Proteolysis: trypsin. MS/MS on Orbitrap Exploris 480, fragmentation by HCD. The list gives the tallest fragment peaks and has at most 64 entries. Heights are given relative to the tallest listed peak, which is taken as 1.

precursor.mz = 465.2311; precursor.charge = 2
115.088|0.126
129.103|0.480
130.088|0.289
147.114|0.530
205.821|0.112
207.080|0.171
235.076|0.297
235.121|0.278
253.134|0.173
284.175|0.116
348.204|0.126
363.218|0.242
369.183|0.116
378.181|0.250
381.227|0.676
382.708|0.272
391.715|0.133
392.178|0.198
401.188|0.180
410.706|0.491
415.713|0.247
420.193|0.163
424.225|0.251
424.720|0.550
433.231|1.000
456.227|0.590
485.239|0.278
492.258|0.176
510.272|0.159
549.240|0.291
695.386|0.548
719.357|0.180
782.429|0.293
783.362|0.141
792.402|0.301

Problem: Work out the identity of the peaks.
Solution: 147.114: y1 +K, 284.175: y2 +H, 381.227: y3 +P, 510.272: y4 +E, 695.386: y6 +GK, 348.204: y6^2+, 782.429: y7 +S, 391.715: y7^2+, 235.076: b2 +M[+15.9949]S, 420.193: b4 +GK, 549.240: b5 +E, 783.362: b7 +PH, 392.178: b7^2+, 129.103: y1-18, 130.088: y1-17, 363.218: y3-18, 492.258: y4-18, 382.708: y7-18^2+, 485.239: b5-64, 719.357: b7-64, 207.080: a2, 433.231: precursor-64^2+, 456.227: precursor-18^2+, 235.121: PH internal

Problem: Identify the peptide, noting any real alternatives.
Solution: {"M[+15.9949]SGKEPHK": 0.99}

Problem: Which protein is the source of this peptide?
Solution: Chaperone protein DnaK (dnaK, A0A8S0WDN3), residues 327 to 334.